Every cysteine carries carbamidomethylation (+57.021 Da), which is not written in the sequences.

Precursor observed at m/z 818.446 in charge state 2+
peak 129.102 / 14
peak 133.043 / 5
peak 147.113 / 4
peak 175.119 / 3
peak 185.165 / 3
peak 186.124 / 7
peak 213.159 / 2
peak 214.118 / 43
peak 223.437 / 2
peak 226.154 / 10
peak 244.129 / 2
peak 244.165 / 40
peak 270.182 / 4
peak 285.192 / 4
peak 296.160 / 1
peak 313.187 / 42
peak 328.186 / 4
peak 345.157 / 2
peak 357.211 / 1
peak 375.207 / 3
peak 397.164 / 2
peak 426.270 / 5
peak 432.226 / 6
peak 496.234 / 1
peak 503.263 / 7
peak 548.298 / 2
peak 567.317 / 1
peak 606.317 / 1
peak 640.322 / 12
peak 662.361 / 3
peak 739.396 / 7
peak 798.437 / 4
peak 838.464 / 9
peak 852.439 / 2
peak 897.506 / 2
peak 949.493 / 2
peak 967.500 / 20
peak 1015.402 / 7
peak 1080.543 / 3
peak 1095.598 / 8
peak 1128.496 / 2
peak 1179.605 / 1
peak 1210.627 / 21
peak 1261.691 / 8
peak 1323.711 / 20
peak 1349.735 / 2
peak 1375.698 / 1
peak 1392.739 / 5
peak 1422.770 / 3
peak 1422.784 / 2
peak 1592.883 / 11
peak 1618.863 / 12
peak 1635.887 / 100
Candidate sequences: {"(+43.01)-GIVLDKEVVHAGMPK": "85%"}
Modified residues: carbamylation on the N-terminus | Share of listed intensity explained: 87% | Cleavages seen: 13 of 14 | Precursor neutral mass: 1634.877 Da | Order not shown by the fragments: G1-I2
Peak labels: 147.113: y1; 244.165: y2; 375.207: y3; 432.226: y4; 503.263: y5; 640.322: y6; 739.396: y7; 838.464: y8; 967.500: y9; 1095.598: y10; 548.298: y10++; 1210.627: y11; 1323.711: y12; 662.361: y12++; 1422.784: y13; 214.118: b2; 313.187: b3; 426.270: b4; 798.437: b7; 897.506: b8; 567.317: b10++; 1261.691: b12; 1392.739: b13; 129.102: y1-H2O; 226.154: y2-H2O; 949.493: y9-H2O; 1375.698: b13-NH3; 186.124: a2; 285.192: a3; 1635.887: precursor; 185.165: internal-IV-CO; 213.159: internal-IV; 244.129: internal-DK; 328.186: internal-VLD; 357.211: internal-LDK; 397.164: internal-HAGM

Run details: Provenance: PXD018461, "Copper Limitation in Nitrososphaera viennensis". This sample is of Nitrososphaera viennensis EN76 origin. Digestion enzyme: trypsin. Instrument of acquisition: Q Exactive Plus. The peak lists were processed by MaxQuant, which moves fragments of known charge to their 1+ m/z.